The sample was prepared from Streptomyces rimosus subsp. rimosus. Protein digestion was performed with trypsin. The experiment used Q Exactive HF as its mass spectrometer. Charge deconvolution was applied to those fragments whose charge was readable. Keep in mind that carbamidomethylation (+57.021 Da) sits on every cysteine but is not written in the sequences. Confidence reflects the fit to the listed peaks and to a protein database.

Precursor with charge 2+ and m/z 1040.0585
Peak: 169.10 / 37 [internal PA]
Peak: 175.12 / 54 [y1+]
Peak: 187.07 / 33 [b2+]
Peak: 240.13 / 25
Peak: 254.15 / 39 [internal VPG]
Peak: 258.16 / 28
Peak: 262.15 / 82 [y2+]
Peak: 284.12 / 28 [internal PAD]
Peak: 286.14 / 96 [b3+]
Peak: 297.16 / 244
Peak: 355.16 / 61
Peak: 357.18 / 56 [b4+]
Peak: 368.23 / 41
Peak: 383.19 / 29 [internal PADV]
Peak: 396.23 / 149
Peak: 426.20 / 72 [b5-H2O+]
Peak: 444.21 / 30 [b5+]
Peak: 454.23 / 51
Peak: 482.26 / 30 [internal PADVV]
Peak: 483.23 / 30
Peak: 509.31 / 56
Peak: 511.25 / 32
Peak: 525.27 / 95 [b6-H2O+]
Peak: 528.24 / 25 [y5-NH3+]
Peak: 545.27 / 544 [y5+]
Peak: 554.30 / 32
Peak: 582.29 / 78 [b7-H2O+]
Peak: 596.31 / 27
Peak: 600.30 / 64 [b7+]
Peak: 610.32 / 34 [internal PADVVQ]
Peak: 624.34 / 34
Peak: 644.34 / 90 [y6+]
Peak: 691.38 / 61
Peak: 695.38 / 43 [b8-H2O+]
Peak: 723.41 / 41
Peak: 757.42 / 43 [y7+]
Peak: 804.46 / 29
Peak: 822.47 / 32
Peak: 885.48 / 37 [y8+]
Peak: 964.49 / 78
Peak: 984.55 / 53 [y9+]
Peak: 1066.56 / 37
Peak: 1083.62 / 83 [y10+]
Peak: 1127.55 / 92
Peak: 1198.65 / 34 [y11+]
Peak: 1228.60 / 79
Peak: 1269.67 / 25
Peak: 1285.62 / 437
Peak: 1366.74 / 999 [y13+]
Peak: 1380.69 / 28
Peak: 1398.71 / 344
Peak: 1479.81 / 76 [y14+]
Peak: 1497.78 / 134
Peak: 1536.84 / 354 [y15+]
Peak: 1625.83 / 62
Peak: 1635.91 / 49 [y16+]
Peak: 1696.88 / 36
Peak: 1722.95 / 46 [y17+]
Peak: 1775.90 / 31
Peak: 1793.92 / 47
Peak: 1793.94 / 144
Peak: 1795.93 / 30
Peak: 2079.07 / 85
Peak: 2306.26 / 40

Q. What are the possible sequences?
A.
1. DAVASVGLPADVVQLVPGESR (0.99)

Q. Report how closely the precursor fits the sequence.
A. Expected m/z 1040.0577; deviation +0.8 ppm.

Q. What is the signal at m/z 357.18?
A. m/z 357.18: b4+, the first 4 residues (DAVA), charge 1+.